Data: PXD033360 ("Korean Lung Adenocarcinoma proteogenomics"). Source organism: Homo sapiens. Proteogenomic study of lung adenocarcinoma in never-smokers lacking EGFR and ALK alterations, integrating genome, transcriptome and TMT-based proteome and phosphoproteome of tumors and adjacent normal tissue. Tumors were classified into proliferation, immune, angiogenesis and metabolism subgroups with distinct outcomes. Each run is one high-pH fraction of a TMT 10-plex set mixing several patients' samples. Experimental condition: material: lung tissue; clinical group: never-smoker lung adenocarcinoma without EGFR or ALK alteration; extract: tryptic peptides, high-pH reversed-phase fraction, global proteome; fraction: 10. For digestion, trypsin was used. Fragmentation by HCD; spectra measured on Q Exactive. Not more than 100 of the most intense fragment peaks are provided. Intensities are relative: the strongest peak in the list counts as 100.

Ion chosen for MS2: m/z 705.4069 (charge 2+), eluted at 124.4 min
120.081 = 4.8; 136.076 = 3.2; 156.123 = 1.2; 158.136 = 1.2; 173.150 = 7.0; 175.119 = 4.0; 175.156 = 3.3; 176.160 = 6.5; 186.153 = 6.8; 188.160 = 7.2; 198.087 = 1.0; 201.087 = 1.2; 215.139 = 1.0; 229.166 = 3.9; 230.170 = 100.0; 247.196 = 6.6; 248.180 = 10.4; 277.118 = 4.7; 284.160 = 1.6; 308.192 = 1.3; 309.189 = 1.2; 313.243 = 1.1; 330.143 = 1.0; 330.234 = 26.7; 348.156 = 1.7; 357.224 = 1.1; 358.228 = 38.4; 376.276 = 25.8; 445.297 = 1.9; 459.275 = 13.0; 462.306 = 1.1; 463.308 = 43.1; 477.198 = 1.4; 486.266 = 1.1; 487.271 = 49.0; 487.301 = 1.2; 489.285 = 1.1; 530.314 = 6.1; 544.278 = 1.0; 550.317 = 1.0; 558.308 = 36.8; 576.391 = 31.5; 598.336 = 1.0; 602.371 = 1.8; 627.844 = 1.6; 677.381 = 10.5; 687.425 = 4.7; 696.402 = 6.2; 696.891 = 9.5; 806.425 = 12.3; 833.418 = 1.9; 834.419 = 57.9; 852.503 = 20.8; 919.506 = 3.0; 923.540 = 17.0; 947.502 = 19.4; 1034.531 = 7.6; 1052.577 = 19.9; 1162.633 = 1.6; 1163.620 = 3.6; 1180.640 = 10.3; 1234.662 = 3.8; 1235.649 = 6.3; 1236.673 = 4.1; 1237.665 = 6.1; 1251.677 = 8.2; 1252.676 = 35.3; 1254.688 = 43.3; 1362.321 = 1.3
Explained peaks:
| m/z | ion |
|---|---|
| 120.081 | Imm-F |
| 201.087 | EA internal |
| 230.170 | cleaved tag |
| 277.118 | FE internal |
| 330.143 | EAF-H2O internal |
| 330.234 | a1 |
| 348.156 | EAF internal |
| 358.228 | b1 |
| 376.276 | y1 |
| 445.297 | y2-H2O |
| 459.275 | a2 |
| 463.308 | y2 |
| 477.198 | EAFE internal |
| 487.271 | b2 |
| 530.314 | a3 |
| 558.308 | b3 |
| 576.391 | y3 |
| 687.425 | y4-H2O |
| 696.402 | precursor-H2O(2+) |
| 696.891 | precursor-NH3(2+) |
| 806.425 | a5 |
| 834.419 | b5 |
| 852.503 | y5 |
| 919.506 | a6 |
| 923.540 | y6 |
| 947.502 | b6 |
| 1034.531 | b7 |
| 1052.577 | y7 |
Peptide matches:
1. (tmt)-QEAFEISK(tmt) | very high
Modifications: a TMT 6/10/11-plex tag on the N-terminus and a TMT 6/10/11-plex tag on K8 | Molecular formula: C58[13C]8H106N12[15N]2O19 | Precursor mass error: +1.8 ppm | Backbone bonds with an ion: 6 of 7 | Measured neutral mass: 1408.799 Da | Peptide ends: one end was not made by the enzyme | Order not fixed by the main ion series: F4-E5